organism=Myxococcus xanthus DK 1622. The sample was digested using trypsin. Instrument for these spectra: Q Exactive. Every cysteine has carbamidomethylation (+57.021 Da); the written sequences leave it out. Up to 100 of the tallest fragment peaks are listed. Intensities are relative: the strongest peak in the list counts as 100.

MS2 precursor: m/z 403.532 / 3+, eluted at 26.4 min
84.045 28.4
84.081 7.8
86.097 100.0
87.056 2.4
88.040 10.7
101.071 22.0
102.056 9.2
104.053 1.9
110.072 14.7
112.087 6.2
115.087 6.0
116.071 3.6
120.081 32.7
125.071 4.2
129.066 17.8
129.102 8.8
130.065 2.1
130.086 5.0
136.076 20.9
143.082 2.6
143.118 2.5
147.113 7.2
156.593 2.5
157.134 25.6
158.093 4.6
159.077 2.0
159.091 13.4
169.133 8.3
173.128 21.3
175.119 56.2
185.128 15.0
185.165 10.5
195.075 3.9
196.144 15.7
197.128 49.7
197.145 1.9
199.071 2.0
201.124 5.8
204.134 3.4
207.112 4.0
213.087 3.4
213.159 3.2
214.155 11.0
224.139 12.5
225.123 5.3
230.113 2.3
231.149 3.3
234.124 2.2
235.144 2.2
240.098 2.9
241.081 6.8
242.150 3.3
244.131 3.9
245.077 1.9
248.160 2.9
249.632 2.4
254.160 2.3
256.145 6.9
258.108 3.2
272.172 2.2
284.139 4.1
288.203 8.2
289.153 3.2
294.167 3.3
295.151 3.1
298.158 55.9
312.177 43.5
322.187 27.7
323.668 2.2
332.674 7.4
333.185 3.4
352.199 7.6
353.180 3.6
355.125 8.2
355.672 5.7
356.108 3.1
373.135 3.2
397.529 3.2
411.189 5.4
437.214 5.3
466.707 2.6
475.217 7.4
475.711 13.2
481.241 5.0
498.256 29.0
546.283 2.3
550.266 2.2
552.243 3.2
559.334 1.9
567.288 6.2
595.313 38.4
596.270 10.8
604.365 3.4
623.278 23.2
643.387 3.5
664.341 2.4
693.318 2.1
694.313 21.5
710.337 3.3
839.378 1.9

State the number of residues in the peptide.
9 residues long.

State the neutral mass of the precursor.
1207.574 Da, the result of (m/z minus 1.00728) times 3.

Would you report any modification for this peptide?
Modifications to report: none.

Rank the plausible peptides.
1. QIQEDPWHR, 0.99

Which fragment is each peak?
mz,ion
175.119,y1
312.177,y2
156.593,y2²⁺
498.256,y3
249.632,y3²⁺
595.313,y4
298.158,y4²⁺
710.337,y5
355.672,y5²⁺
839.378,y6
242.150,b2
158.093,y1-NH3
294.167,y2-H2O
295.151,y2-NH3
411.189,y6-H2O²⁺
475.217,y7-H2O²⁺
475.711,y7-NH3²⁺
224.139,b2-H2O
225.123,b2-NH3
352.199,b3-H2O
353.180,b3-NH3
481.241,b4-H2O
596.270,b5-H2O
693.318,b6-H2O
101.071,a1
214.155,a2
397.529,p-H2O³⁺
213.087,int. DP
230.113,int. QE-CO
240.098,int. QE-H2O
245.077,int. ED
256.145,int. PW-CO
258.108,int. QE
284.139,int. PW
355.125,int. QED-H2O
373.135,int. QED
84.045,imm. E-H2O
86.097,imm. L/I
88.040,imm. D
102.056,imm. E
110.072,imm. H
112.087,imm. R-NH3
159.091,imm. W

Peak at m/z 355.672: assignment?
The signal at m/z 355.672 corresponds to y5²⁺, namely the last 5 residues (DPWHR), charge 2+.